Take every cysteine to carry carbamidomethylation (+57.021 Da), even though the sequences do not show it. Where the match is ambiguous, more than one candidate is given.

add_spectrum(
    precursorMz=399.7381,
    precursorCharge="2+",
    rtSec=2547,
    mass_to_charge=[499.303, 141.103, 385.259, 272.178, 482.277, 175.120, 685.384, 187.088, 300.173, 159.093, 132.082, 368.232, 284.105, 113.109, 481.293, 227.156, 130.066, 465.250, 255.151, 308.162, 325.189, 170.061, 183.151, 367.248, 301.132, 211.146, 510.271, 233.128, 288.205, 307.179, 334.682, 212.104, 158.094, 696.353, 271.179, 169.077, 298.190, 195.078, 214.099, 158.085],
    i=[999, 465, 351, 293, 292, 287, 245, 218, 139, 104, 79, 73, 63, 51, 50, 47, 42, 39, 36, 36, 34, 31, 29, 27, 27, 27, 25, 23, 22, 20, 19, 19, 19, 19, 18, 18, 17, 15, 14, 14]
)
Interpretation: LWNPLR
How sure: 99%
Modifications: none; Calculated mass: 797.4548 Da; Intensity explained: 71%; Species: Homo sapiens; Residues the ladder does not order: none
Marked peaks:
499.303: y4
385.259: y3
272.178: a2
482.277: y4-NH3
175.120: y1
685.384: y5
300.173: b2
159.093: immonium W
368.232: y3-NH3
481.293: y4-H2O
325.189: int(NPL)
183.151: int(PL-CO)
367.248: y3-H2O
301.132: int(WN)
211.146: int(PL)
288.205: y2
334.682: y5-NH3 2+
212.104: int(NP)
158.094: y1-NH3
271.179: y2-NH3

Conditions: Source organism: Homo sapiens. The proteins underwent trypsin digestion. MS/MS fragmentation: HCD.